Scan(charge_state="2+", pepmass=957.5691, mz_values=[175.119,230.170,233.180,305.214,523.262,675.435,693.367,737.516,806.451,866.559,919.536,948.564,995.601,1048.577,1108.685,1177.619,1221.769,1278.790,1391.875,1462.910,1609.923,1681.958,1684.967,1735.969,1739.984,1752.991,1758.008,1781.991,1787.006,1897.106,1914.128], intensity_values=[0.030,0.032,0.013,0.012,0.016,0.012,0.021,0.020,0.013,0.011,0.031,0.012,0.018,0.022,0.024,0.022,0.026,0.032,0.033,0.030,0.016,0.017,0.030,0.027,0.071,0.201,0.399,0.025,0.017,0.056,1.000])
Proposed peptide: (tmtpro)-K(tmtpro)EELIGIAYNR
Confidence in the match: 0.99
PTMs: a TMTpro tag on the N-terminus and a TMTpro tag on K1 | Molecular formula: C74[13C]14H146N18[15N]4O24 | Monoisotopic mass: 1913.1231 Da | Mass error: +0.3 ppm | Cleavages seen: 9 of 10 | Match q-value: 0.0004 | Precursor neutral mass: 1913.124 Da | Residues the ladder does not order: Y9-N10
Peak assignments:
| m/z | ion |
|---|---|
| 175.119 | y1 +R |
| 523.262 | y4 +AYN |
| 693.367 | y6 +GI |
| 806.451 | y7 +I |
| 919.536 | y8 +L |
| 1048.577 | y9 +E |
| 1177.619 | y10 +E |
| 737.516 | b1 +(tmtpro)-K(tmtpro) |
| 866.559 | b2 +E |
| 995.601 | b3 +E |
| 1108.685 | b4 +L |
| 1221.769 | b5 +I |
| 1278.790 | b6 +G |
| 1391.875 | b7 +I |
| 1462.910 | b8 +A |
| 948.564 | p-18^2+ |
| 1914.128 | p |
| 305.214 | tag ion |

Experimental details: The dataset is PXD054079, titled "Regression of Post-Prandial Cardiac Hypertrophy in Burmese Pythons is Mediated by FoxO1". Sample organism: Python bivittatus. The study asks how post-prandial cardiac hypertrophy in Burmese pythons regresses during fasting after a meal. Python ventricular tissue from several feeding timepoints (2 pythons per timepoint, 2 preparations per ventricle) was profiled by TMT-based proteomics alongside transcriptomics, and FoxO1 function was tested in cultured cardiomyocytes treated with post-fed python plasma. Sample conditions: material: heart ventricle tissue; mixed: pooled feeding timepoints (TMT multiplex). The sample was digested using trypsin. The experiment used Q Exactive HF-X as its mass spectrometer. Fragments with a clear isotope pattern were recalculated as singly charged ions.